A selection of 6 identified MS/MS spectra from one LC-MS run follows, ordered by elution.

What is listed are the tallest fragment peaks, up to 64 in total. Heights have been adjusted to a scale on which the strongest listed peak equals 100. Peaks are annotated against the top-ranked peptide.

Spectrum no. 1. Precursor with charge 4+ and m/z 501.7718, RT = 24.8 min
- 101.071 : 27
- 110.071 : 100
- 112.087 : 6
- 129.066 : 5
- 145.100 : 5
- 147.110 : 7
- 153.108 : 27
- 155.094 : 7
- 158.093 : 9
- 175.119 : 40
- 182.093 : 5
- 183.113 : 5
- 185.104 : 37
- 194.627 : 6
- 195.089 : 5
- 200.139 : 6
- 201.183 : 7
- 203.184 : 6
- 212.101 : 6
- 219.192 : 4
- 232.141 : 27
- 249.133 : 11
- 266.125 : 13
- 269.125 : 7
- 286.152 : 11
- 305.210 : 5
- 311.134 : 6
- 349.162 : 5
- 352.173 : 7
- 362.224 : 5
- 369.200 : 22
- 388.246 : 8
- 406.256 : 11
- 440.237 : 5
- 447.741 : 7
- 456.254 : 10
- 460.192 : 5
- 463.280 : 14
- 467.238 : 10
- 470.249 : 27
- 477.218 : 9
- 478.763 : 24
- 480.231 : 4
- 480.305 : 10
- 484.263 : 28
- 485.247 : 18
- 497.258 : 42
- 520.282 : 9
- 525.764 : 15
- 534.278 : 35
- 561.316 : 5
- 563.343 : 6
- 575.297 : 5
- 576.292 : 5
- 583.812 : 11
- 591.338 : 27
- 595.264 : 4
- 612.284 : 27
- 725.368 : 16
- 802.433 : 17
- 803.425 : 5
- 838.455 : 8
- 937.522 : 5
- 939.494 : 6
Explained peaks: 110.071 imm H, 497.258 y5, 175.119 y1, 185.104 y3^2, 534.278 b7^2, 612.284 y6, 101.071 imm Q, 232.141 y2, 470.249 b6^2, 591.338 b3, 369.200 y3, 802.433 b5, 725.368 y7, 525.764 b7-17^2, 463.280 b2, 266.125 HQ internal, 583.812 b8^2, 249.133 y5^2, 406.256 b1, 158.093 y1-17, 477.218 QPNH internal, 838.455 y8, 352.173 y3-17, 939.494 b6, 563.343 a3, 212.101 PN internal, 112.087 imm R-17, 349.162 PNH internal, 195.089 HG internal, 129.066 GA internal, 576.292 PNHQV internal, 937.522 y9, 575.297 b8-17^2, 440.237 y4, 595.264 y6-17, 480.231 y5-17
Sequences that fit:
1. (itraq8)-TGQPNHQVLLDGAHGR [99%]

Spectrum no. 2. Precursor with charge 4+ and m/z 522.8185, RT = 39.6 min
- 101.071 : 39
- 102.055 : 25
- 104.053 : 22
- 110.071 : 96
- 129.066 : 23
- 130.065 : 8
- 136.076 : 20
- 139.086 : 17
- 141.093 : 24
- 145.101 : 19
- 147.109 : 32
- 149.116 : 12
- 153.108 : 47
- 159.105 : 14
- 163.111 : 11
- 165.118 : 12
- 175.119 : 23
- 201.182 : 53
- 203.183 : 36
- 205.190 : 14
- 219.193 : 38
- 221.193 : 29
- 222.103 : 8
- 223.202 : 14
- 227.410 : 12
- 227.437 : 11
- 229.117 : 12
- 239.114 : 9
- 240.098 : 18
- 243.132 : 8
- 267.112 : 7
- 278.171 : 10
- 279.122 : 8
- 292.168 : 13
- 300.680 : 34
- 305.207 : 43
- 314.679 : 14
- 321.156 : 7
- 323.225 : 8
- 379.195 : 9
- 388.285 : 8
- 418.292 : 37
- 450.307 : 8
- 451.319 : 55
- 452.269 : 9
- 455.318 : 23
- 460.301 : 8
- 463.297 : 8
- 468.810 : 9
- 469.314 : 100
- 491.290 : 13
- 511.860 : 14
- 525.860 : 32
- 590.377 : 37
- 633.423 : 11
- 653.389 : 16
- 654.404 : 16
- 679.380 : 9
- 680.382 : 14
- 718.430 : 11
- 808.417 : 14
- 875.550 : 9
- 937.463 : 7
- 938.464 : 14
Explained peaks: 469.314 b3^2, 451.319 y1, 305.207 cleaved tag, 101.071 imm Q, 418.292 b1, 590.377 b5^2, 525.860 b4^2, 102.055 imm E, 104.053 imm M, 653.389 y3, 654.404 b6^2, 718.430 b7^2
Sequences that fit:
1. (itraq8)-ISK(itraq8)LEQQMAK(itraq8) [99%]

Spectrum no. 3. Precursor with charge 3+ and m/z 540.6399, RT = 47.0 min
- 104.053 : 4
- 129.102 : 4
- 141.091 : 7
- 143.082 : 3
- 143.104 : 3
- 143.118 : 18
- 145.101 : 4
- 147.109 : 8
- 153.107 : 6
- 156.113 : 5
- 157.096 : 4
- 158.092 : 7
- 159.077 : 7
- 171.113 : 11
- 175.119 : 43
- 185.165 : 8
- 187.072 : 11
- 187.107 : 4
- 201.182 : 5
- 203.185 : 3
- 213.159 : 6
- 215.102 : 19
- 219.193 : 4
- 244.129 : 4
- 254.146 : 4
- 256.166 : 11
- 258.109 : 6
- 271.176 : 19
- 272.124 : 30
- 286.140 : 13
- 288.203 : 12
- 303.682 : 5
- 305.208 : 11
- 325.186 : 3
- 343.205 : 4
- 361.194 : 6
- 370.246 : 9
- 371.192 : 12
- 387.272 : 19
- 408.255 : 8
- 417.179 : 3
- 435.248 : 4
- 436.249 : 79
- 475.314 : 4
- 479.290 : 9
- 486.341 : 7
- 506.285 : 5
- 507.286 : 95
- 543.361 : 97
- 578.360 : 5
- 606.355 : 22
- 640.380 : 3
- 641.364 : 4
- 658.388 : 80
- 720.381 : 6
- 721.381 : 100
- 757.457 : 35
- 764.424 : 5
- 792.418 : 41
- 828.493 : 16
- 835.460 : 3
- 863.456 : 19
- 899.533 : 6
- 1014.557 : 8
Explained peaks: 721.381 b4, 543.361 y5, 507.286 b2, 658.388 y6, 436.249 b1, 175.119 y1, 792.418 b5, 757.457 y7, 272.124 VDG internal, 606.355 b3, 863.456 b6, 215.102 VD internal, 387.272 y3, 271.176 y2-17, 143.118 AV-28 internal, 828.493 y8, 286.140 AVD internal, 288.203 y2, 371.192 VDGV internal, 171.113 AV internal, 187.072 DA internal, 256.166 GVV internal, 479.290 a2, 370.246 y3-17, 185.165 VI-28 internal, 408.255 a1, 1014.557 y10, 486.341 y4, 158.092 y1-17, 159.077 DA-28 internal, 899.533 y9, 213.159 VI internal, 258.109 DAA internal, 578.360 a3, 764.424 a5, 104.053 imm M, 129.102 GV-28 internal, 641.364 y6-17, 187.107 VD-28 internal, 157.096 GV internal, 143.082 AA internal, 640.380 y6-18, 835.460 a6
Sequences that fit:
1. (itraq8)-MAVDAAVDGVVIR [99%]

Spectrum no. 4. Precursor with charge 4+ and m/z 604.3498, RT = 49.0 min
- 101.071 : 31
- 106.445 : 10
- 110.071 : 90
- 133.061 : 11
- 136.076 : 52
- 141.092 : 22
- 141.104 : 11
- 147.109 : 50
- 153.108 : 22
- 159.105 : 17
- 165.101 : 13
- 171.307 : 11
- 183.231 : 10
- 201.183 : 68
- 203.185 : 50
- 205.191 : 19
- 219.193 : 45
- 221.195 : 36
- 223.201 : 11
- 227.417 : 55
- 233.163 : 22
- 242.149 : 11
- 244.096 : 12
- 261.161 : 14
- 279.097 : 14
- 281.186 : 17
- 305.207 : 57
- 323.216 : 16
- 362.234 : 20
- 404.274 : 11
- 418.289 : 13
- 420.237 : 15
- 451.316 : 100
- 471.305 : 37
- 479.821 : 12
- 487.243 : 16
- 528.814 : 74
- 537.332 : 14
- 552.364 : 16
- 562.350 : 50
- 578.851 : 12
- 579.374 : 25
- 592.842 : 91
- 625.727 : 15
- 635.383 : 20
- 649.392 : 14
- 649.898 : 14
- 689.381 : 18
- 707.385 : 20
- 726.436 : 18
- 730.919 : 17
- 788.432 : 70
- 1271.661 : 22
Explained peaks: 451.316 y1, 592.842 b5^2, 528.814 b4^2, 788.432 b8^2, 136.076 imm Y, 562.350 y2-17, 471.305 b3^2, 101.071 imm Q, 579.374 y2, 362.234 b1, 726.436 y3, 730.919 b7^2, 649.898 b6^2 isotope, 649.392 b6^2
Sequences that fit:
1. (itraq8)-GFK(itraq8)DQIYDIFQK(itraq8) [99%]

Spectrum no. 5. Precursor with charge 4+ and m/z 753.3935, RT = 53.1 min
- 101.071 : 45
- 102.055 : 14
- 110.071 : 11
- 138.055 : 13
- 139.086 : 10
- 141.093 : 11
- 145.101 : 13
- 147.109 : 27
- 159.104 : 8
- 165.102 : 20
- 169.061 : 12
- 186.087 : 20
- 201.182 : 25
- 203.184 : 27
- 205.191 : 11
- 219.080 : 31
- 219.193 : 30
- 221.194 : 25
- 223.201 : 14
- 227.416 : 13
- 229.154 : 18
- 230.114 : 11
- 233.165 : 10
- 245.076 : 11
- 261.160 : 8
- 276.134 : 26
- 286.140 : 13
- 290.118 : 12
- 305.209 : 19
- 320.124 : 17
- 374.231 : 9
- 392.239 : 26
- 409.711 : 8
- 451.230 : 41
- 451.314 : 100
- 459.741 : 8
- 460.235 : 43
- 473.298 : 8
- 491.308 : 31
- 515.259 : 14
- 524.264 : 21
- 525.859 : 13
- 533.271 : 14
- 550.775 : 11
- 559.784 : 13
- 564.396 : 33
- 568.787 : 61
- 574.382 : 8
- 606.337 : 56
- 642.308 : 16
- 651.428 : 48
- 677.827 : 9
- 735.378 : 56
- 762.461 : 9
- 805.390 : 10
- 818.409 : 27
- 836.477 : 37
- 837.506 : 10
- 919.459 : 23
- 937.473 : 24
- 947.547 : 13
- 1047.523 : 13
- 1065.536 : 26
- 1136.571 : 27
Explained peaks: 451.314 y1, 606.337 b3, 735.378 b4, 651.428 y3, 101.071 imm Q, 564.396 y2, 491.308 b2, 1136.571 b8, 818.409 b5-18, 1065.536 b7, 392.239 b1, 937.473 b6, 919.459 b6-18, 305.209 cleaved tag, 320.124 FDG internal, 102.055 imm E, 1047.523 b7-18, 286.140 DGI internal, 947.547 y6-17, 762.461 y4-17, 473.298 b2-18
Sequences that fit:
1. (itraq8)-SVDETTQAM(ox)AFDGIIFQGQSLK(itraq8) [90%]

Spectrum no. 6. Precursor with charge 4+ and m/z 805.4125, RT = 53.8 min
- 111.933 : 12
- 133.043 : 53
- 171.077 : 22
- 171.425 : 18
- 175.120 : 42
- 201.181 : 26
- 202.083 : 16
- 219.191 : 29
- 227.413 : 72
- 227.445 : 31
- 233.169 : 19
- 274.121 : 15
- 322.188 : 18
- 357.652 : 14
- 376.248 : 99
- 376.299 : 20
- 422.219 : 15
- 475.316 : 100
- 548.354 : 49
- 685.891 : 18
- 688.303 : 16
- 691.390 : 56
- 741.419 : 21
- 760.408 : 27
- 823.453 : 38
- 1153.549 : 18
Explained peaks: 475.316 b2, 376.248 b1, 691.390 b4, 133.043 imm C(cam), 548.354 y4, 175.120 y1, 823.453 y11^2, 741.419 y10-17^2, 1153.549 b8, 685.891 y9^2, 322.188 y2, 202.083 SN internal, 274.121 C(cam)L internal
Sequences that fit:
1. (itraq8)-AVTDC(cam)TSNFC(cam)LFQSTSK(itraq8)DLLFR [90%]

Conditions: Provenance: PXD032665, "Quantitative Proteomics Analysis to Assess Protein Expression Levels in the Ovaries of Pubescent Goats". Material from Capra hircus was analysed. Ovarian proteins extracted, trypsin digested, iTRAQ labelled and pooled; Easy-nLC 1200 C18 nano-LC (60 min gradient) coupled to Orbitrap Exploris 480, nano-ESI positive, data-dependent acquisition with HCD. Experimental condition: strain: Anhui white goat; material: ovary; itraq mix: prepubertal and pubertal ovaries. The peptides result from digestion with trypsin.